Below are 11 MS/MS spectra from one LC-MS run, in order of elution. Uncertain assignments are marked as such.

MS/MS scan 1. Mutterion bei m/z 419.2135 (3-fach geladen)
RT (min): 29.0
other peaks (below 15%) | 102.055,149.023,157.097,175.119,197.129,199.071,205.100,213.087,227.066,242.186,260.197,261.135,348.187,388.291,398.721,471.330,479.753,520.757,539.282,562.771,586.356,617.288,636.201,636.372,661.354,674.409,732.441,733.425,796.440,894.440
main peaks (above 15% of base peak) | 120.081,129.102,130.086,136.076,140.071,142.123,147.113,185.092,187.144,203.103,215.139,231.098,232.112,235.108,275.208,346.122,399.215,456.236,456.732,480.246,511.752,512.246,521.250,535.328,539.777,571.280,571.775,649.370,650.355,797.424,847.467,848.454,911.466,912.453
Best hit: ITEDFN[Deamidated]M[Oxidation]LKK (confidence 0.95)
Molecular formula: C55H90N12O19S | Observed mass: 1254.619 Da
Explained peaks: 203.103 is TE-CO internal | 571.775 is y9^2 | 912.453 is y7 | 129.102 is y1-H2O | 147.113 is y1 | 187.144 is a2 | 231.098 is TE internal | 848.454 is y7-CH4SO | 130.086 is y1-NH3 | 120.081 is immonium F | 512.246 is y8-H2O^2 | 797.424 is y6 | 215.139 is b2 | 521.250 is y8^2 | 539.777 is y9-CH4SO^2 | 275.208 is y2 | 650.355 is y5 | 346.122 is TED internal | 535.328 is y4 | 456.732 is y7^2 | 399.215 is y6^2 | 733.425 is y6-CH4SO | 213.087 is TE-H2O internal | 471.330 is y4-CH4SO | 586.356 is y5-CH4SO | 388.291 is y3 | 894.440 is y7-H2O | 242.186 is LK internal | 102.055 is immonium E | 562.771 is y9-H2O^2 | 197.129 is b2-H2O

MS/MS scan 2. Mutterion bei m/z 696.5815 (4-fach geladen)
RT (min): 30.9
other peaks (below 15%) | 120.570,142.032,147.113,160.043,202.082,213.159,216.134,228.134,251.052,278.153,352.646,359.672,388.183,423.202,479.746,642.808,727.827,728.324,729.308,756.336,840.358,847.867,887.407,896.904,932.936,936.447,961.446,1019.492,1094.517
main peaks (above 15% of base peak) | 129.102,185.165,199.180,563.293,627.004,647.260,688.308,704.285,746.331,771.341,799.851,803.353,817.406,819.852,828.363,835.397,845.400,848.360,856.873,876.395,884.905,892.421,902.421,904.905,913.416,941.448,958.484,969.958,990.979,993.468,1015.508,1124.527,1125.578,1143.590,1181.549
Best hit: SKDSNDVVILNSNSESTTGEENK[Carbamidomethyl]MK (confidence 0.40); or SKDSNDVVILNSNSESTTGEE[Carbamidomethyl]NKMK (confidence 0.15); or SKDSNDVVILNSNSESTTGE[Carbamidomethyl]ENKMK (confidence 0.15); or anything else (confidence 0.30)
Observed mass: 2782.297 Da
Explained peaks for the leading candidate: 845.400 is b8 | 856.873 is y15^2 | 746.331 is b7 | 958.484 is b9 | 913.416 is y16^2 | 647.260 is b6 | 969.958 is y17^2 | 799.851 is y14^2 | 848.360 is y15-NH3^2 | 1181.549 is y10 | 904.905 is y16-NH3^2 | 892.421 is y7 | 129.102 is y1-H2O | 993.468 is y8 | 817.406 is a8 | 185.165 is VI-CO internal | 835.397 is y6 | 202.082 is SN internal | 1019.492 is y18^2 | 961.446 is y17-NH3^2 | 756.336 is y13^2 | 1094.517 is y9 | 728.324 is b7-H2O | 479.746 is b9^2 | 216.134 is b2 | 729.308 is b7-NH3 | 887.407 is b17-NH3^2 | 278.153 is y2 | 228.134 is LN internal | 147.113 is y1 | 847.867 is y15-H2O^2 | 423.202 is b8^2 | 213.159 is VI internal

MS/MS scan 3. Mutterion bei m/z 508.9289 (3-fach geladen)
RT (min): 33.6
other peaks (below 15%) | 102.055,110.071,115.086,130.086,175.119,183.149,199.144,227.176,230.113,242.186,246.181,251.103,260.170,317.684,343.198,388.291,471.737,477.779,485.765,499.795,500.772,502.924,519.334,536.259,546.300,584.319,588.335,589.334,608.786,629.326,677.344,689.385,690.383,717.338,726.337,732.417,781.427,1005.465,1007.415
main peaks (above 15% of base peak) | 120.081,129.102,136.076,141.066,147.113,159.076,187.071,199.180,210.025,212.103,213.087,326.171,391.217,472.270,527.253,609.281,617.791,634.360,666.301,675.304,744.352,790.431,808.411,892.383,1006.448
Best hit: ERITEDFN[Deamidated]MLKK (confidence 0.99)
Molecular formula: C66H109N17O22S | Observed mass: 1523.765 Da
Explained peaks: 744.352 is b6 | 120.081 is immonium F | 634.360 is y5 | 129.102 is y1-H2O | 391.217 is y6^2 | 147.113 is y1 | 1006.448 is b8 | 629.326 is b5 | 260.170 is y4^2 | 502.924 is prec-H2O^3 | 388.291 is y3 | 130.086 is y1-NH3 | 317.684 is y5^2 | 781.427 is y6 | 519.334 is y4 | 726.337 is b6-H2O | 102.055 is a1

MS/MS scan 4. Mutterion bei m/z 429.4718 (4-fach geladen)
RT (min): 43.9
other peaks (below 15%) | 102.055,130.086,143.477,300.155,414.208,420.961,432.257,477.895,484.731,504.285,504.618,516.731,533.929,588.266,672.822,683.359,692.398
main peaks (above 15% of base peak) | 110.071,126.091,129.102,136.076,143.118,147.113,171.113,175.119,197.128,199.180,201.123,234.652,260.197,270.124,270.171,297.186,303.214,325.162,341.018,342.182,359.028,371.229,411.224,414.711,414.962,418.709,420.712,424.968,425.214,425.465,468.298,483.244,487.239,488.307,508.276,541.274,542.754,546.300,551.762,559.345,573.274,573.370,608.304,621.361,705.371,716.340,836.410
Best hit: [Acetyl]-KLSELEHMC[Carbamidomethyl]LEKR (confidence 0.75); or K[Acetyl]LSELEHMC[Carbamidomethyl]LEKR (confidence 0.10); or anything else (confidence 0.15)
Observed mass: 1713.858 Da
Explained peaks for the leading candidate: 425.214 is prec-NH3^4 | 425.465 is prec-NH3^4 iso1 | 487.239 is y7^2 | 110.071 is immonium H | 175.119 is y1 | 303.214 is y2 | 836.410 is y6 | 608.304 is y9^2 | 424.968 is prec-H2O^4 | 371.229 is b3 | 705.371 is y5 | 483.244 is b4-NH3 | 325.162 is y7^3 | 418.709 is y6^2 | 542.754 is y8-H2O^2 | 716.340 is y11^2 | 171.113 is b1 | 551.762 is y8^2 | 143.118 is a1 | 432.257 is y3 | 477.895 is y11^3 | 672.822 is y10^2 | 102.055 is immonium E

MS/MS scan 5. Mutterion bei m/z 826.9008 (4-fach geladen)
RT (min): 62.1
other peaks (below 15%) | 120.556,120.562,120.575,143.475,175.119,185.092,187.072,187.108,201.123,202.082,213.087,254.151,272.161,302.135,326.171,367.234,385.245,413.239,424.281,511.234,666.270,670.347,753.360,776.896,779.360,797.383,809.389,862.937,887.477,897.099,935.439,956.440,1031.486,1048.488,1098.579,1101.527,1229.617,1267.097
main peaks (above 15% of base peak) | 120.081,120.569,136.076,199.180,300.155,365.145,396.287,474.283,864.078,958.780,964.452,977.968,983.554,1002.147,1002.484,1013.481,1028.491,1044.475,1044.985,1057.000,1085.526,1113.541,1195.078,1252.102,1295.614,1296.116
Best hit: unassigned
Observed mass: 3303.574 Da

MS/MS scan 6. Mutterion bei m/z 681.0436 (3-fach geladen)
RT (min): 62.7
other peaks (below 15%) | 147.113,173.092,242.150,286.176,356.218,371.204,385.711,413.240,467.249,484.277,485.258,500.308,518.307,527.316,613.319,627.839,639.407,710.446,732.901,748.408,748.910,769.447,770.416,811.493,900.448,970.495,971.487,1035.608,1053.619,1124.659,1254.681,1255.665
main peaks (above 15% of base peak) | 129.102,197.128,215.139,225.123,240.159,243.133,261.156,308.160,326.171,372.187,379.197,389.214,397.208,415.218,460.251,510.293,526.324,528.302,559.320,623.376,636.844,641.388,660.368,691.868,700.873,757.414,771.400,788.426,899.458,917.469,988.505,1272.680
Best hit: KELTALLQK[Formyl]AEQTVAQNK (confidence 0.80); or K[Formyl]ELTALLQKAEQTVAQNK (confidence 0.10)
Observed mass: 2040.109 Da
Explained peaks for the leading candidate: 460.251 is y4 | 660.368 is y6 | 215.139 is LT internal | 988.505 is y9 | 917.469 is y8 | 788.426 is y7 | 261.156 is y2 | 559.320 is y5 | 771.400 is y7-NH3 | 389.214 is y3 | 197.128 is LT-H2O internal | 243.133 is EL internal | 372.187 is y3-NH3 | 899.458 is y8-H2O | 415.218 is ELTA internal | 225.123 is EL-H2O internal | 129.102 is y1-H2O | 527.316 is b9^2 | 286.176 is LTA internal | 971.487 is y9-NH3 | 371.204 is y3-H2O | 970.495 is y9-H2O | 173.092 is TA internal | 900.448 is y8-NH3 | 732.901 is b13-H2O^2 | 385.711 is y7-H2O^2 | 1124.659 is b10 | 147.113 is y1 | 242.150 is LQ internal | 770.416 is y7-H2O

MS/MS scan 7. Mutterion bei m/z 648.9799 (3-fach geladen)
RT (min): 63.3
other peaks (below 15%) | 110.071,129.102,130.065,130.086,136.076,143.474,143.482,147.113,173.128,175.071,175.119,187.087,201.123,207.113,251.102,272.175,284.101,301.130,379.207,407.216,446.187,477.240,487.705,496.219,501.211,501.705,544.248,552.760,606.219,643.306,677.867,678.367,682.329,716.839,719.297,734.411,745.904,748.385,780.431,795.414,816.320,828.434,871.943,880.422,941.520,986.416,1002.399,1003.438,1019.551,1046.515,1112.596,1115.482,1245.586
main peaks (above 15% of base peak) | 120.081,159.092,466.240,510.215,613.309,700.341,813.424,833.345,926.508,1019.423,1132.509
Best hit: KDSDC[Carbamidomethyl]LNWLLSFSGFR (confidence 0.99)
Molecular formula: C87H129N23O26S | Observed mass: 1943.918 Da
Explained peaks: 813.424 is y7 | 700.341 is y6 | 1019.423 is b8 | 159.092 is immonium W | 833.345 is b7 | 613.309 is y5 | 466.240 is y4 | 1132.509 is b9 | 510.215 is b8^2 | 926.508 is y8 | 120.081 is immonium F | 175.119 is y1 | 379.207 is y3 | 719.297 is b6 | 501.705 is b8-NH3^2 | 816.320 is b7-NH3 | 795.414 is y7-H2O | 606.219 is b5 | 173.128 is LS-CO internal | 201.123 is LS internal | 1002.399 is b8-NH3 | 407.216 is y7^2 | 501.211 is b8-H2O^2 | 1245.586 is b10 | 643.306 is prec-NH3^3 | 1112.596 is y9 | 682.329 is y6-H2O | 301.130 is NW internal | 446.187 is b4 | 1115.482 is b9-NH3

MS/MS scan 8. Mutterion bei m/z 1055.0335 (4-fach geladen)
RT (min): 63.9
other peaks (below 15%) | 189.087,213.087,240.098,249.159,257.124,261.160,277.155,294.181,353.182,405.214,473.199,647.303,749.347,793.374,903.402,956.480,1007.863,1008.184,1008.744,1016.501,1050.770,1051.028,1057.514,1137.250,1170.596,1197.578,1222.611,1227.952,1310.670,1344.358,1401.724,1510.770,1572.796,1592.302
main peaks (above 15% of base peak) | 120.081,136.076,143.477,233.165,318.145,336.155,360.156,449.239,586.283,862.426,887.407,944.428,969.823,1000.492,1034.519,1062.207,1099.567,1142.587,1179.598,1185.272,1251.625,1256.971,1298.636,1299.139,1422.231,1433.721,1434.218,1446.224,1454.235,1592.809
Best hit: no confident match
Observed mass: 4216.105 Da

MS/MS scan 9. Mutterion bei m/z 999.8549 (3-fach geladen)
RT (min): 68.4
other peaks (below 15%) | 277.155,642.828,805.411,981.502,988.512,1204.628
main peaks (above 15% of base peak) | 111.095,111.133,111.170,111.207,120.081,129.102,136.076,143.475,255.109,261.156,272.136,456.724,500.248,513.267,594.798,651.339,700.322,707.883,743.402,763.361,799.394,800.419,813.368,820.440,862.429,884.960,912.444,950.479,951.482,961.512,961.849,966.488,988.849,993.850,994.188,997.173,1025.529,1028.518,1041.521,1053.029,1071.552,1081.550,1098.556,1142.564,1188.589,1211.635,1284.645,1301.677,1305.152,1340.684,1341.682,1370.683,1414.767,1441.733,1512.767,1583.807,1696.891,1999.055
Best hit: DRPSVEEVIYLLAATELVHVDSDK[Carbamidomethyl]NK (confidence 0.35); or DRPSVEEVIYLLAATELVHVDSD[Carbamidomethyl]KNK (confidence 0.20); or DRPSVEEVIYLLAATELVHVD[Carbamidomethyl]SDKNK (confidence 0.20); or anything else (confidence 0.25)
Observed mass: 2996.543 Da
Explained peaks for the leading candidate: 994.188 is prec-NH3^3 | 136.076 is immonium Y | 1025.529 is b9 | 1301.677 is b11 | 594.798 is b10^2 | 1188.589 is b10 | 651.339 is b11^2 | 961.849 is y25^3 iso1 | 1098.556 is y9 | 912.444 is b8 | 513.267 is b9^2 | 1441.733 is y12 | 1512.767 is y13 | 707.883 is b12^2 | 993.850 is prec-H2O^3 | 743.402 is b13^2 | 456.724 is b8^2 | 1211.635 is y10 | 813.368 is b7 | 1284.645 is b11-NH3 | 1583.807 is y14 | 129.102 is y1-H2O | 500.248 is y8^2 | 961.512 is y25^3 | 261.156 is y2 | 884.960 is b16-H2O^2 | 1696.891 is y15 | 1341.682 is y11 iso1 | 862.429 is y7 | 272.136 is b2 | 763.361 is y6 | 1414.767 is b12 | 820.440 is b15-H2O^2 | 255.109 is b2-NH3 | 1340.684 is y11 | 277.155 is IY internal | 642.828 is b11-NH3^2

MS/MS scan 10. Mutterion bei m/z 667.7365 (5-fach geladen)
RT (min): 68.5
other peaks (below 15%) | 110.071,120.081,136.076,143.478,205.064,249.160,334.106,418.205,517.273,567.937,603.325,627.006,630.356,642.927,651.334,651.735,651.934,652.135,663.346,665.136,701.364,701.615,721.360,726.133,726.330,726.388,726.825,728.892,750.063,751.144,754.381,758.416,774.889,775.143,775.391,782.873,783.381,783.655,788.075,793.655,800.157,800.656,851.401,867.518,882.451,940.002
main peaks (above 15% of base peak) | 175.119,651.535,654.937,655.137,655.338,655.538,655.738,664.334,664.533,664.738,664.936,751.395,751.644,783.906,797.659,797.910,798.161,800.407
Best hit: M[Oxidation]GETVRPSSIVSFLLHIANENNLQIVQDR with a calcium ion in place of two protons (+37.947 Da) (unlocalised) (confidence 0.40); or anything else (confidence 0.60)
Observed mass: 3333.646 Da
Explained peaks: 655.137 is prec-CH4SO^5 iso1 | 655.338 is prec-CH4SO^5 iso2 | 655.538 is prec-CH4SO^5 iso3 | 654.937 is prec-CH4SO^5 | 664.533 is prec-NH3^5 iso1 | 664.936 is prec-NH3^5 iso3 | 175.119 is y1 | 664.738 is prec-NH3^5 iso2 | 664.334 is prec-NH3^5 | 758.416 is y6 | 630.356 is y5 | 721.360 is y18^3 | 783.381 is y13^2 iso1 | 754.381 is y19^3 | 851.401 is y14^2 | 517.273 is y4 | 567.937 is y14^3 | 782.873 is y13^2 | 110.071 is immonium H | 120.081 is immonium F | 726.330 is y12^2 | 205.064 is b2 | 334.106 is b3 | 418.205 is y3 | 882.451 is y23^3

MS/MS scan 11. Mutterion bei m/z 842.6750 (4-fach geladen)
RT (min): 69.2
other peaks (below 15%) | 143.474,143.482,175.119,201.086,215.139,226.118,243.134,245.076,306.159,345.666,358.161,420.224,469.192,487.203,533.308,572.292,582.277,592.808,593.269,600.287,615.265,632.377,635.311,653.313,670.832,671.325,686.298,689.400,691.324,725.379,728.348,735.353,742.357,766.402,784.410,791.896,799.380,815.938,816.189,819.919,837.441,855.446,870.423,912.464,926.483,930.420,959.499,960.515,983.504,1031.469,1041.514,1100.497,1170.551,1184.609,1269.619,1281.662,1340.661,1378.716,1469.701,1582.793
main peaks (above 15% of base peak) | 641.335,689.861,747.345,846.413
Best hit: ELEDIALAADEVAELM[Oxidation]TSAPPPQLVGPSAEMR as its M+1 isotope (confidence 0.90)
Molecular formula: C144H236N36O52S2 | Observed mass: 3366.671 Da (M+1 peak)
Explained peaks: 689.861 is y13^2 | 747.345 is y7 | 641.335 is y12^2 | 846.413 is y8 | 855.446 is b8 | 671.325 is b6 | 784.410 is b7 | 1378.716 is y13 | 725.379 is y14^2 | 1281.662 is y12 | 1184.609 is y11 | 959.499 is y9 | 632.377 is PPPQLV internal | 1469.701 is b14 | 533.308 is PPPQL internal | 420.224 is PPPQ internal | 600.287 is b5 | 653.313 is b6-H2O | 345.666 is y6^2 | 926.483 is b9 | 1170.551 is b11 | 469.192 is b4-H2O | 306.159 is y2 | 592.808 is y11^2 | 582.277 is b5-H2O | 1269.619 is b12 | 487.203 is b4 | 215.139 is a2 | 1340.661 is b13 | 572.292 is a5 | 175.119 is y1 | 245.076 is ED internal | 226.118 is PQ internal | 766.402 is b7-H2O | 593.269 is y5 | 201.086 is AE internal | 837.441 is b8-H2O | 358.161 is LED internal | 1582.793 is b15 | 243.134 is b2 | 1041.514 is b10

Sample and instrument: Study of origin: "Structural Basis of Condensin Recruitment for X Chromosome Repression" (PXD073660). The sample derives from Caenorhabditis elegans. Sample details: treatment: BS3 cross-linking; dose: 0.5 mM BS3; extract: in-gel trypsin digest of cross-linked bands. The protein sample was treated with trypsin for digestion. Note that the instrument was Orbitrap Ascend.